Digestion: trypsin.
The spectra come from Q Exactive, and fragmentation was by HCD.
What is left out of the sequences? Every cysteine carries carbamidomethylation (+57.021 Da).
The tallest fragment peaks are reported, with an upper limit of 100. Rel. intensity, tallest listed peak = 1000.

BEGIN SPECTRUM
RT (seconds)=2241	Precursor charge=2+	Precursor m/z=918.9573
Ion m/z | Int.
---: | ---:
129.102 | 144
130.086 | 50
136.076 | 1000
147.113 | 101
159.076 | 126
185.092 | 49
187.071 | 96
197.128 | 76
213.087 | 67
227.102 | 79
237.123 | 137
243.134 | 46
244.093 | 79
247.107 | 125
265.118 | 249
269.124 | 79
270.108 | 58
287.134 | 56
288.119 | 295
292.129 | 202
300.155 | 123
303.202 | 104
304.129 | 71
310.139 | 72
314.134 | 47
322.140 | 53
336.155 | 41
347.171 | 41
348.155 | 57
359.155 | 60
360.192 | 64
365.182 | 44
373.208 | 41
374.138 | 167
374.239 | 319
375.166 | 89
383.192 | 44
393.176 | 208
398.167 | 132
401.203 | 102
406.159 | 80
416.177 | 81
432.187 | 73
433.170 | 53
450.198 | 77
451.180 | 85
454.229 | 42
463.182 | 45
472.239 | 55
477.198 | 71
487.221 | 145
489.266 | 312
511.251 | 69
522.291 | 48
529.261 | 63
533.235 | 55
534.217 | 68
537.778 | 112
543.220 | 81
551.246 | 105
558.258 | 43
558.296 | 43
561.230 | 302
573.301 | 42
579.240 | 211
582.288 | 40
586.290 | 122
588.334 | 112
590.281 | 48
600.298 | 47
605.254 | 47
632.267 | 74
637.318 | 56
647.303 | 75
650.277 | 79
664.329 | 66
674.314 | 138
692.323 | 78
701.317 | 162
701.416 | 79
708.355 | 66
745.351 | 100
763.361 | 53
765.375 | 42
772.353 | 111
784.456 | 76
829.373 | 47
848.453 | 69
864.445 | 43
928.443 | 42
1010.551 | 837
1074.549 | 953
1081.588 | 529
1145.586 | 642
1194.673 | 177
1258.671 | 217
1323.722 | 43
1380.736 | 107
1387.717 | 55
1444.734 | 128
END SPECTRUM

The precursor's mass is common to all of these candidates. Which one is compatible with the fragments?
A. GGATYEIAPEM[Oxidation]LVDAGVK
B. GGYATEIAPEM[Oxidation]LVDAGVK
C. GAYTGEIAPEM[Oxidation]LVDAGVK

C, peptide GAYTGEIAPEM[Oxidation]LVDAGVK. Series b and y, matched ions: 18 for A, 17 for B and 20 for C.

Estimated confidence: 0.99
Explained peaks: y1 147.11 | y3 303.20 | y4 374.24 | y5 489.27 | y6 588.33 | y7 701.42 | y8 848.45 | y10 1074.55 | y10 2+ 537.78 | y11 1145.59 | y11 2+ 573.30 | y12 1258.67 | y13 1387.72 | y14 1444.73 | b3 292.13 | b4 393.18 | b5 450.20 | b6 579.24 | b7 692.32 | b8 763.36 | y1-H2O 129.10 | y1-NH3 130.09 | y5-NH3 472.24 | y8-CH4SO 784.46 | y10-CH4SO 1010.55 | y10-NH3 2+ 529.26 | y11-CH4SO 1081.59 | y12-CH4SO 1194.67 | y13-CH4SO 1323.72 | y14-CH4SO 1380.74 | b4-H2O 375.17 | b5-H2O 432.19 | b6-H2O 561.23 | b7-H2O 674.31 | b8-H2O 745.35 | a4 365.18 | a6 551.25 | a7 664.33 | int. TG 159.08 | int. GE 187.07 | int. PE 227.10 | int. YT-CO 237.12 | int. EI 243.13 | int. DAG 244.09 | int. YT-H2O 247.11 | int. YT 265.12 | int. TGE-H2O 270.11 | int. TGE 288.12 | int. GEI 300.16 | int. YTG-H2O 304.13 | int. YTG 322.14 | int. AYT 336.16 | int. M[Oxidation]LV 360.19 | int. PEM[Oxidation] 374.14 | int. TGEI 401.20 | int. YTGE 451.18 | int. PEM[Oxidation]L 487.22 | int. PEM[Oxidation]LV 586.29 | int. PEM[Oxidation]LVD 701.32 | immonium Y 136.08